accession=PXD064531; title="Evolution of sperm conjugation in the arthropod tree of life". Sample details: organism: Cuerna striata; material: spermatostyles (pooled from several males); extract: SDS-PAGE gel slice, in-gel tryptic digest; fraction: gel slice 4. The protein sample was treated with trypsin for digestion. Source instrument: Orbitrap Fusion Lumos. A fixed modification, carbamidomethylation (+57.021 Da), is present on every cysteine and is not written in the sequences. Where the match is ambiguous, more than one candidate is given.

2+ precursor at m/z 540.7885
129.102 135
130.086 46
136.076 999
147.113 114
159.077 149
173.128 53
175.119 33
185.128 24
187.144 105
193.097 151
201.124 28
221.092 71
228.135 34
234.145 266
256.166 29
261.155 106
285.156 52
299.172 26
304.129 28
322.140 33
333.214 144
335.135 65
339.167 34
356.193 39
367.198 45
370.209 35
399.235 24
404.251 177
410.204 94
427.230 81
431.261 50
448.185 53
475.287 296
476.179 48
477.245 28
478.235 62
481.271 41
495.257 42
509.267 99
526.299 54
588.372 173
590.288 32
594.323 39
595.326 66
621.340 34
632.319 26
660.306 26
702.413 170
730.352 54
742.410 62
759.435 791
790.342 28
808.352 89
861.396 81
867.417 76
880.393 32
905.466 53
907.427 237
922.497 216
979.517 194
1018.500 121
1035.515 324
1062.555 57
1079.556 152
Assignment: TGYGNLAAVSK
Confidence: 99%
Next best: none
Modifications: none
Precursor mass error: +1.2 ppm
Backbone bonds with an ion: 10 of 10
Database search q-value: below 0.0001
From protein: Apolipophorin-III (g.8999, A0A1B6G7A4)
Peaks accounted for:
129.102 135 y1-H2O+
130.086 46 y1-NH3+
136.076 999 imm(Y)
147.113 114 y1+
159.077 149 b2+
173.128 53 unassigned
175.119 33 unassigned
185.128 24 LA internal
187.144 105 unassigned
193.097 151 GY-CO internal
201.124 28 unassigned
221.092 71 GY internal
228.135 34 NL internal
234.145 266 y2+
256.166 29 LAA internal
261.155 106 unassigned
285.156 52 GNL internal
299.172 26 NLA internal
304.129 28 b3-H2O+
322.140 33 b3+
333.214 144 y3+
335.135 65 YGN internal
339.167 34 unassigned
356.193 39 GNLA internal
367.198 45 unassigned
370.209 35 NLAA internal
399.235 24 unassigned
404.251 177 y4+
410.204 94 unassigned
427.230 81 unassigned
431.261 50 unassigned
448.185 53 unassigned
475.287 296 y5+
476.179 48 b5-NH3+
477.245 28 unassigned
478.235 62 unassigned
481.271 41 unassigned
495.257 42 unassigned
509.267 99 unassigned
526.299 54 unassigned
588.372 173 y6+
590.288 32 unassigned
594.323 39 unassigned
595.326 66 unassigned
621.340 34 unassigned
632.319 26 unassigned
660.306 26 unassigned
702.413 170 y7+
730.352 54 b8-H2O+
742.410 62 y8-NH3+
759.435 791 y8+
790.342 28 unassigned
808.352 89 unassigned
861.396 81 unassigned
867.417 76 unassigned
880.393 32 unassigned
905.466 53 y9-NH3+
907.427 237 unassigned
922.497 216 y9+
979.517 194 y10+
1018.500 121 unassigned
1035.515 324 unassigned
1062.555 57 unassigned
1079.556 152 unassigned